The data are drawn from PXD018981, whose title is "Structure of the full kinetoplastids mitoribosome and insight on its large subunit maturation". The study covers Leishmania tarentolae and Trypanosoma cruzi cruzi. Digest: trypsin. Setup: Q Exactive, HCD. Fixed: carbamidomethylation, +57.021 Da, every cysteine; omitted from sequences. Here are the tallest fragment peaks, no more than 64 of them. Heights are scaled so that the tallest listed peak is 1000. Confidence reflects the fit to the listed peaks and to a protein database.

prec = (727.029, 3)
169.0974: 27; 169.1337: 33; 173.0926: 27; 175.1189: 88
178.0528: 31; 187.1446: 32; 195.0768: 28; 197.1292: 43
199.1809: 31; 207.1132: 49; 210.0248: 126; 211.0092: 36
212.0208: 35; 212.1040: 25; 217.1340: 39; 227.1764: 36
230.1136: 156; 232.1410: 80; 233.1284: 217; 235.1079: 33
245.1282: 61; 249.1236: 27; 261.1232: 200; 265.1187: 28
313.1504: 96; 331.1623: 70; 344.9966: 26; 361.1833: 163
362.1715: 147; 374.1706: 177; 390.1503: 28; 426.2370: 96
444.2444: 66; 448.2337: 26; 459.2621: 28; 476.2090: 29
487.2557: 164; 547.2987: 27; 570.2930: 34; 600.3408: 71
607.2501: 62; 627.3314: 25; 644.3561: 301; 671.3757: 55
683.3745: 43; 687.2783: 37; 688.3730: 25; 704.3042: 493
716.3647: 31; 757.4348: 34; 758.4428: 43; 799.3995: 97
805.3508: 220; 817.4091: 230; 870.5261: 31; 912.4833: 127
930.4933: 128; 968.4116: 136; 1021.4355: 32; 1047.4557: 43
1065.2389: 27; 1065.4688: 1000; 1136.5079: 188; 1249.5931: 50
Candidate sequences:
  TQTLPFELLAPYTPMDEGR - near certain
Modifications: none
Elemental formula: C98H151N23O31S
Theoretical neutral mass: 2178.0667 Da
Matched intensity: 80%
Cleavages seen: 16 of 18
Precursor neutral mass: 2178.065 Da
Order not shown by the fragments: T1-Q2, P5-F6
Matched peaks: 169.0974 AP internal | 175.1189 y1 | 199.1809 LL-CO internal | 212.1040 b2-H2O | 217.1340 PF-CO internal | 227.1764 LL internal | 230.1136 b2 | 232.1410 y2 | 233.1284 PY-CO internal | 245.1282 PF internal | 261.1232 PY internal | 265.1187 YT internal | 313.1504 b3-H2O | 331.1623 b3 | 361.1833 y3 | 362.1715 PYT internal | 374.1706 PFE internal | 426.2370 b4-H2O | 444.2444 b4 | 459.2621 TLPF internal | 476.2090 y4 | 487.2557 LPFE internal | 600.3408 PFELL internal | 607.2501 y5 | 671.3757 PFELLA internal | 687.2783 y6-NH3 | 688.3730 b6 | 704.3042 y6 | 799.3995 b7-H2O | 805.3508 y7 | 817.4091 b7 | 912.4833 b8-H2O | 930.4933 b8 | 968.4116 y8 | 1047.4557 y9-H2O | 1065.4688 y9 | 1136.5079 y10 | 1249.5931 y11
Likely interfering peptide: FSSATMQHMATLLLPVLCR, 3+, precursor 726.04. Ions: 235.1079 b2 | 448.2337 y3 | 547.2987 y4 | 644.3561 y5 | 757.4348 y6 | 870.5261 y7